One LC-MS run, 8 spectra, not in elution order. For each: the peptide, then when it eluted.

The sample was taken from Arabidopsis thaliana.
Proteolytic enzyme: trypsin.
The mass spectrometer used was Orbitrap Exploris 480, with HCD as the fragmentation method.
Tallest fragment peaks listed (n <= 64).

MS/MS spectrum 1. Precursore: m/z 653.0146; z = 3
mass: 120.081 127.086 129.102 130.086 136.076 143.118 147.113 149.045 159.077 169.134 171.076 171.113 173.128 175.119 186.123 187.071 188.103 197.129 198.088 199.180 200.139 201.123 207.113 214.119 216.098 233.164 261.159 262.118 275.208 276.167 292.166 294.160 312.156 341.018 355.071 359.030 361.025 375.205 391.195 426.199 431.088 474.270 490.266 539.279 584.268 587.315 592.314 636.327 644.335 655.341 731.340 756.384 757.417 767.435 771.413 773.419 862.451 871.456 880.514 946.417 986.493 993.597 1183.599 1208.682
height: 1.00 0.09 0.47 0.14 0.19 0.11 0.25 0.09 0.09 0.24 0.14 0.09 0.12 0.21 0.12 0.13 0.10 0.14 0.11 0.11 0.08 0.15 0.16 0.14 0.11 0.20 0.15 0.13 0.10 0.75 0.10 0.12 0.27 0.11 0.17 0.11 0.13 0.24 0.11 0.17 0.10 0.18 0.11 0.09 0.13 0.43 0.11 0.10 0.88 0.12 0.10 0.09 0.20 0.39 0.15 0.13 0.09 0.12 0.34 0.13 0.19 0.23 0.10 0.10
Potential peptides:
* QSSLGEFSQLLISEYKK (confident, 99%)
Ions assigned: 120.081: imm(F), 129.102: y1-H2O, 130.086: y1-NH3, 136.076: imm(Y), 147.113: y1, 188.103: a2, 198.088: b2-H2O, 216.098: b2, 275.208: y2, 584.268: b6-H2O, 731.340: b7-H2O, 767.435: y6, 771.413: y13 2+, 880.514: y7, 993.597: y8, 1208.682: y10
Recorded at 51.8 min

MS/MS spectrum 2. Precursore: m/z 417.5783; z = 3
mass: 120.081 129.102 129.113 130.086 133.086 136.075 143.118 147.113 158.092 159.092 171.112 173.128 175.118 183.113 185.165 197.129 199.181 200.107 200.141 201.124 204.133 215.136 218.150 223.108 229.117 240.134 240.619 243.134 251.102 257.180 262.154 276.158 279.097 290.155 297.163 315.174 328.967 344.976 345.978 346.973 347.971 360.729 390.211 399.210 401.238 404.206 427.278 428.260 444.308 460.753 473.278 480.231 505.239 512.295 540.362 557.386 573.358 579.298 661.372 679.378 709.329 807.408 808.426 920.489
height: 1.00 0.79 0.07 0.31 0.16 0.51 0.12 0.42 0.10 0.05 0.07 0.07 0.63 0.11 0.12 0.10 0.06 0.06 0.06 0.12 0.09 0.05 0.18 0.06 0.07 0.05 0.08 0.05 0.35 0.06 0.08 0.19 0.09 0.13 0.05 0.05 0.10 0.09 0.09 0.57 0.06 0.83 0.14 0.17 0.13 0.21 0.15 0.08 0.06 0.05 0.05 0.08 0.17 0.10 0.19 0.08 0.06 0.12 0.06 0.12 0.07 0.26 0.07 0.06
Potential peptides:
* HRGEVVEILAK (confident, 99%)
Ions assigned: 129.102: y1-H2O, 129.113: imm(R), 130.086: y1-NH3, 147.113: y1, 200.141: y2-H2O, 201.124: y2-NH3, 218.150: y2, 240.619: b4 2+, 276.158: b2-H2O, 290.155: b5 2+, 404.206: b7 2+, 460.753: b8 2+, 480.231: b4, 573.358: y5, 579.298: b5, 807.408: b7, 920.489: b8
Recorded at 28.4 min

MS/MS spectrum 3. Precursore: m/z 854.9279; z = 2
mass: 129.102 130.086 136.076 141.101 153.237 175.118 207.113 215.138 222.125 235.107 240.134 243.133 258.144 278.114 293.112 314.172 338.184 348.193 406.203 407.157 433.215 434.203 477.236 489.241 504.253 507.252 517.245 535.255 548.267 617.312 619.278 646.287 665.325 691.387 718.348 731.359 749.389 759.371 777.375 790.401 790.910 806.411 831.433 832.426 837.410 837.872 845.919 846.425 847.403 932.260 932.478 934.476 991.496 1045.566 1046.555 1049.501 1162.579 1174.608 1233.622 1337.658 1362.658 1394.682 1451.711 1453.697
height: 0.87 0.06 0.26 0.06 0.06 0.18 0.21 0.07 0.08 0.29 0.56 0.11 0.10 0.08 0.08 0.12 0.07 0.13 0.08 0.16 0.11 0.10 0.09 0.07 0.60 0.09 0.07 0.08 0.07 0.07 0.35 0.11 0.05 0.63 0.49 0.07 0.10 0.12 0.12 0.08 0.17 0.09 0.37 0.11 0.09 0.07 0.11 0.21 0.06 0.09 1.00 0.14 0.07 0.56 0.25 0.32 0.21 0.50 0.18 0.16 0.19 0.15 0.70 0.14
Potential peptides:
* EKGGYEITIVDASNGR (confident, 99%)
Ions assigned: 136.076: imm(Y), 175.118: y1, 215.138: internal-IT, 240.134: b2-H2O, 243.133: internal-EI, 258.144: b2, 278.114: internal-GGY, 293.112: internal-YE, 407.157: internal-GGYE, 433.215: y4, 504.253: y5, 507.252: a5, 517.245: b5-H2O, 535.255: b5, 619.278: y6, 646.287: b6-H2O, 718.348: y7, 759.371: b7-H2O, 777.375: b7, 790.401: y15 2+, 831.433: y8, 845.919: parent-H2O 2+, 846.425: parent-NH3 2+, 932.478: y9, 991.496: b9, 1045.566: y10, 1174.608: y11, 1337.658: y12, 1394.682: y13, 1451.711: y14
Recorded at 35.1 min

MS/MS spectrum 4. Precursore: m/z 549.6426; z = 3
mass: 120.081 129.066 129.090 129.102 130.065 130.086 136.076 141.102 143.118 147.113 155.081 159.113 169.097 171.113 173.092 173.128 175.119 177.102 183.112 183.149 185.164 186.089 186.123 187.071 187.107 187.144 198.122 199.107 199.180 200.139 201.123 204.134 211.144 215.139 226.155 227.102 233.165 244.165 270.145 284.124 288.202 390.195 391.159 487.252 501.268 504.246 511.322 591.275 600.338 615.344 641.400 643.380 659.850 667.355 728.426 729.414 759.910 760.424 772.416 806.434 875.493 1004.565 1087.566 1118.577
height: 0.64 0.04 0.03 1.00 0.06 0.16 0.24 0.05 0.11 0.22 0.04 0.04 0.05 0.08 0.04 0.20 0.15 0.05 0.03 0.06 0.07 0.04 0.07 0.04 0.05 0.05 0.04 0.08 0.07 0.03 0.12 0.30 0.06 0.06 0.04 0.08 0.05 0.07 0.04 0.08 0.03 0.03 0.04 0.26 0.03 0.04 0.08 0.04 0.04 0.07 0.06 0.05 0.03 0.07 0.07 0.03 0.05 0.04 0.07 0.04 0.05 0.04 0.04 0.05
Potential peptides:
* KSLSINEFLKPADGK (confident, 99%)
Ions assigned: 120.081: imm(F), 129.102: y1-H2O, 130.086: y1-NH3, 147.113: y1, 186.123: y2-H2O, 187.107: y2-NH3, 198.122: b2-H2O, 199.107: b2-NH3, 204.134: y2, 284.124: internal-PAD, 390.195: y4, 391.159: internal-NEF, 487.252: y5, 504.246: internal-INEF, 511.322: b5-H2O, 615.344: y6, 643.380: b6, 659.850: y12 2+, 728.426: y7, 759.910: y14 2+, 772.416: b7, 875.493: y8, 1118.577: y10
Recorded at 41.4 min

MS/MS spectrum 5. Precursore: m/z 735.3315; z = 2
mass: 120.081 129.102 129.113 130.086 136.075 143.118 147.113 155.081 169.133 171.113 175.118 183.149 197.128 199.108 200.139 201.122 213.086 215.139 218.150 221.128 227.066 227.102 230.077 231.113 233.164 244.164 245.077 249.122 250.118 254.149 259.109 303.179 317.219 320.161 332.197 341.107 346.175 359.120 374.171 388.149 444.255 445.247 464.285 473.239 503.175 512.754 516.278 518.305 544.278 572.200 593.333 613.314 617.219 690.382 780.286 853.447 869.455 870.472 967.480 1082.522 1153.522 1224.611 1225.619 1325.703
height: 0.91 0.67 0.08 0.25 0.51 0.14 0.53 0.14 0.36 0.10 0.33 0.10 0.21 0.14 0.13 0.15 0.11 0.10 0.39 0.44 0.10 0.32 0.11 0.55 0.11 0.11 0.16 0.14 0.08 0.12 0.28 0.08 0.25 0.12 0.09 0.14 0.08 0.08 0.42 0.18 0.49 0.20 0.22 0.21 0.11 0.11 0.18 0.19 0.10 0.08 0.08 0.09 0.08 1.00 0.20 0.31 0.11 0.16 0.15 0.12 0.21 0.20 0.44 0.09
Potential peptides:
* [-17.0265]-QFEDNYPEFVAK (confident, 99%)
Ions assigned: 120.081: imm(F), 129.102: y1-H2O, 130.086: y1-NH3, 136.075: imm(Y), 143.118: internal-VA-CO, 147.113: y1, 171.113: internal-VA, 199.108: internal-PE-CO, 200.139: y2-H2O, 201.122: y2-NH3, 218.150: y2, 227.066: internal-ED-H2O, 227.102: internal-PE, 230.077: internal-DN, 231.113: a2, 245.077: internal-ED, 259.109: b2, 317.219: y3, 341.107: internal-EDN-H2O, 359.120: internal-EDN, 374.171: internal-PEF, 388.149: b3, 464.285: y4, 473.239: internal-PEFV, 503.175: b4, 544.278: internal-PEFVA, 593.333: y5, 617.219: b5, 690.382: y6, 780.286: b6, 853.447: y7, 967.480: y8, 1082.522: y9
Recorded at 49.1 min

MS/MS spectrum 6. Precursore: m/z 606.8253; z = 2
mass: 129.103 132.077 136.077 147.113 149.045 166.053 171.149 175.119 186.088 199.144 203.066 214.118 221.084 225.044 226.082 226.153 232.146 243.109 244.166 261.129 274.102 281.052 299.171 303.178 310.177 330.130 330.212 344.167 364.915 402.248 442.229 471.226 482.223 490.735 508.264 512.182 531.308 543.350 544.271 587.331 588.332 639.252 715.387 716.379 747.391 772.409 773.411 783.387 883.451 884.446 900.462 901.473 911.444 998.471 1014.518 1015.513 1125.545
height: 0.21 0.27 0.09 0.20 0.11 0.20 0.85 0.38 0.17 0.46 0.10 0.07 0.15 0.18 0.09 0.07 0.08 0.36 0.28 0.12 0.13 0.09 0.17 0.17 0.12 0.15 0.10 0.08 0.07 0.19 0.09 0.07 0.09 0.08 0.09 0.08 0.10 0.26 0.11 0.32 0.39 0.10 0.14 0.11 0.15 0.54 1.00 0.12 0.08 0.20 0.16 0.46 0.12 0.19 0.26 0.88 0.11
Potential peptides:
* VVNQGQGQVQR (confident, 99%)
Ions assigned: 171.149: a2, 175.119: y1, 199.144: b2, 243.109: internal-GQG, 303.178: y2, 402.248: y3, 442.229: y8-NH3 2+, 587.331: y5, 715.387: y6, 772.409: y7, 883.451: y8-NH3, 900.462: y8, 1014.518: y9
Recorded at 6.5 min

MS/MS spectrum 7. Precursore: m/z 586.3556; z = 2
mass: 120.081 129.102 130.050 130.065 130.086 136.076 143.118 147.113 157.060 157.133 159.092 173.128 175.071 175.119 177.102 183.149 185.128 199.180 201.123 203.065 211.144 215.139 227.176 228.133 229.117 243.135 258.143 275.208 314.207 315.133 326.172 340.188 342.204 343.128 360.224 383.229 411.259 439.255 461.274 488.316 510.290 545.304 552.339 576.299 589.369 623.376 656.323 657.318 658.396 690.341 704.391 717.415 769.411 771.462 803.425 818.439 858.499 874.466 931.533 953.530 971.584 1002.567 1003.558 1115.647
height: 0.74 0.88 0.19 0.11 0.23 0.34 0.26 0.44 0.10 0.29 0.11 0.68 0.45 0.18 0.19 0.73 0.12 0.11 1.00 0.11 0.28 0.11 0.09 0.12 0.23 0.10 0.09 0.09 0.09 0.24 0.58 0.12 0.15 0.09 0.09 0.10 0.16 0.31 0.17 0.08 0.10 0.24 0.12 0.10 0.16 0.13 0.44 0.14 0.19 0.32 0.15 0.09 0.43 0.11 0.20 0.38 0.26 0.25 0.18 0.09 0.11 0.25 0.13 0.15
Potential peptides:
* SIISLIGNVQK (confident, 99%)
Ions assigned: 129.102: y1-H2O, 130.086: y1-NH3, 147.113: y1, 173.128: a2, 201.123: b2, 258.143: y2-NH3, 314.207: b3, 383.229: b4-H2O, 545.304: y5, 658.396: y6, 771.462: y7, 858.499: y8, 971.584: y9
Recorded at 48.0 min

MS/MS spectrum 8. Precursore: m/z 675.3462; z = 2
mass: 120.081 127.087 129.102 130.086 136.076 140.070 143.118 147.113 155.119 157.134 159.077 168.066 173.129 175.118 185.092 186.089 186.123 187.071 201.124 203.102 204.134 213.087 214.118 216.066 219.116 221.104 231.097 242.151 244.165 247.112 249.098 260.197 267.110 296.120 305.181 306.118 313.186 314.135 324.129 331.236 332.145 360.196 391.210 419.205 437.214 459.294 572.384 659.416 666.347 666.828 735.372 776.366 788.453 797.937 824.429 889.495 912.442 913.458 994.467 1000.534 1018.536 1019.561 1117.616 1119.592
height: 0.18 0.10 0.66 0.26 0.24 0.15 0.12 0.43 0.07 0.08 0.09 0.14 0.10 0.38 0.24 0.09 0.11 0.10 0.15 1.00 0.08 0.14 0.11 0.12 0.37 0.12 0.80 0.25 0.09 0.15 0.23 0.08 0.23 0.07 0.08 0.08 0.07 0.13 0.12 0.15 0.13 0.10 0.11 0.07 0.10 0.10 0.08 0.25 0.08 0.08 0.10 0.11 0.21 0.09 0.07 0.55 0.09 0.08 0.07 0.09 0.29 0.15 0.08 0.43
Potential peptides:
* TETETESLQALK (confident, 99%)
Ions assigned: 129.102: y1-H2O, 130.086: y1-NH3, 147.113: y1, 173.129: internal-SL-CO, 201.124: internal-SL, 203.102: a2, 213.087: b2-H2O, 231.097: b2, 242.151: internal-LQ, 260.197: y2, 313.186: internal-LQA, 314.135: b3-H2O, 331.236: y3, 332.145: b3, 459.294: y4, 572.384: y5, 659.416: y6, 666.347: parent-H2O 2+, 666.828: parent-NH3 2+, 788.453: y7, 889.495: y8, 1000.534: y9-H2O, 1018.536: y9, 1119.592: y10
Recorded at 30.8 min